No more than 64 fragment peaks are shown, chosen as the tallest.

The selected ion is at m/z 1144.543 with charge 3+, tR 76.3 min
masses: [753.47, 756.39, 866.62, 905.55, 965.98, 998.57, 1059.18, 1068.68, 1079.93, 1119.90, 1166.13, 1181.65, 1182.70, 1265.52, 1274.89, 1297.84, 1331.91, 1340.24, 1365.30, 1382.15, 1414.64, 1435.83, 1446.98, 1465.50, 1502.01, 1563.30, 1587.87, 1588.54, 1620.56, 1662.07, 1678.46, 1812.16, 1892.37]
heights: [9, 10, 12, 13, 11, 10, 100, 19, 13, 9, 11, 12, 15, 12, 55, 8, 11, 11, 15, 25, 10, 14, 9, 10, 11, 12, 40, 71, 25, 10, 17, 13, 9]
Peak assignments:
mz,ion
1068.68,y9+
1181.65,y10+
965.98,y17++
1166.13,y21++
1274.89,y23++
1587.87,y29++
1059.18,y29+++
1502.01,b14+
1662.07,b15+
1182.70,b22++
1563.30,b29++
753.47,b7-H2O+
866.62,y7+ or b8-H2O+
Candidate peptides:
1) (+57.02)-SLPSVETLGC(+57.02)TSVIC(+57.02)SDKTGTLTTNQMSVC(+57.02)K: 0.35

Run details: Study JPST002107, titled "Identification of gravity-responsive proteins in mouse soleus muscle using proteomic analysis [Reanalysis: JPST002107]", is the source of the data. The specimen is from Mus musculus. Sample conditions: strain: C57BL/6J; material: soleus muscle; treatment: spaceflight. enzyme=trypsin. Instrument | LTQ Orbitrap Elite. MS2 resolution: low (0.5 m/z tolerance).